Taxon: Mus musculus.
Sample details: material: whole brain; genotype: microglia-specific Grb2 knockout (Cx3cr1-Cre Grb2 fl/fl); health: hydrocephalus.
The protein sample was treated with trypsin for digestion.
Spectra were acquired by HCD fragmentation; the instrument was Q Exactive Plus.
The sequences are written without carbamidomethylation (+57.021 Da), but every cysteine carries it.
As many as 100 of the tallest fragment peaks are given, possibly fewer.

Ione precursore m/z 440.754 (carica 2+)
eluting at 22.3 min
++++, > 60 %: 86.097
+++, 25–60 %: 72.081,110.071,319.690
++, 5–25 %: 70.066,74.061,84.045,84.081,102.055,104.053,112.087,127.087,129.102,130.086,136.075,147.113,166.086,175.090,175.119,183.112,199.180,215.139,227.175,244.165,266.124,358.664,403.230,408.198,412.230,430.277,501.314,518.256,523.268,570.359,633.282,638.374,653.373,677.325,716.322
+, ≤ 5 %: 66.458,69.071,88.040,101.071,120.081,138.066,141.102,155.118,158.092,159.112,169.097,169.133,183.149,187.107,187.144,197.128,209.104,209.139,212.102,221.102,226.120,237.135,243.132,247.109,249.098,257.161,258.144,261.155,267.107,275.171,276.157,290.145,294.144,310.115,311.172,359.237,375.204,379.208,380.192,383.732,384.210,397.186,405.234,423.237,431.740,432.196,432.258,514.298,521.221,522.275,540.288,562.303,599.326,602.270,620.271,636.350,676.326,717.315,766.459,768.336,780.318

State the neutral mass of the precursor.
That works out to 879.493 Da: (m/z − 1.00728) × 2.

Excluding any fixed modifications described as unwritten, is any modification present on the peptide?
No, there is none to report.

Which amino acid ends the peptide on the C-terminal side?
Arginine, R.

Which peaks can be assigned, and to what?
175.12 is y1 +R, 359.24 is y3 +AL, 430.28 is y4 +A, 501.31 is y5 +A, 638.37 is y6 +H, 319.69 is y6++, 384.21 is y7++ +E, 243.13 is b2 +LE, 380.19 is b3 +H, 226.12 is b4++ +A, 158.09 is y1-NH3, 311.17 is y6-NH3++, 375.20 is y7-H2O++, 215.14 is a2, 84.05 is immonium E-H2O, 86.10 is immonium L/I, 102.06 is immonium E, 110.07 is immonium H, 112.09 is immonium R-NH3

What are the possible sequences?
{"LEHAAALR": "99%"}
Probably co-isolated: ILIQHQK, 2+, precursor 440.27. Ions: 147.11 is y1, 227.18 is b2, 275.17 is y2, 412.23 is y3, 540.29 is y4, 653.37 is y5, 766.46 is y6